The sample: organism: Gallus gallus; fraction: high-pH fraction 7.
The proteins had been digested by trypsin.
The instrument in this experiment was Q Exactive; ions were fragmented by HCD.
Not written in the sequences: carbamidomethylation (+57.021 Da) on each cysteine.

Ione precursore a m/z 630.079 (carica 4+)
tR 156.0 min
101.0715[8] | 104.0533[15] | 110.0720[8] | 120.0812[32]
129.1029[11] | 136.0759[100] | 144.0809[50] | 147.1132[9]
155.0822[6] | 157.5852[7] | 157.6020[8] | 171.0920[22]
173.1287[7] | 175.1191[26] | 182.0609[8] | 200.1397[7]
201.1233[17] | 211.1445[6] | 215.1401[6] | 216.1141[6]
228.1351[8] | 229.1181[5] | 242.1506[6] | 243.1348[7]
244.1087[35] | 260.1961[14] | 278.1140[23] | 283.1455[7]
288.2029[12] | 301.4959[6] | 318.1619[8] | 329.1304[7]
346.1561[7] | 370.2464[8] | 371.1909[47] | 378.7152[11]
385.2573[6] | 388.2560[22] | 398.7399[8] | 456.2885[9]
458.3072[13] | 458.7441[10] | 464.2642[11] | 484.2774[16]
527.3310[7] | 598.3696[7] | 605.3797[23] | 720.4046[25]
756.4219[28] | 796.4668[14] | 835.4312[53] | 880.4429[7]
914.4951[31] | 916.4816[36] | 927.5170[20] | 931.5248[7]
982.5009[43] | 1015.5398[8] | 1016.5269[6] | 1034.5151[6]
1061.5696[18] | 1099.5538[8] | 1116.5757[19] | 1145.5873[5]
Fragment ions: 175.1191 y1, 720.4046 b6, 605.3797 b5, 104.0533 imm(M), 796.4668 y8, 288.2029 y2, 456.2885 y4, 110.0720 imm(H), 101.0715 imm(Q), 398.7399 y8++, 598.3696 y6, 527.3310 y5, 880.4429 b7, 385.2573 y3, 1034.5151 b9
Candidate sequences:
#1 HIQLLDCPGVVMETGAPTAAAPLR, 90%
Molecular formula: C109H181N31O33S2
Calculated mass: 2516.2879 Da
Matched intensity: 17%
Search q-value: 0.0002
Source protein: G protein nucleolar 3 like (GN3L, A0A8V0X039)
Organism: Gallus gallus
Observed mass: 2516.287 Da
Residues whose order the peaks leave open: H1-L5, P8-G9, V10-A16, P17-T18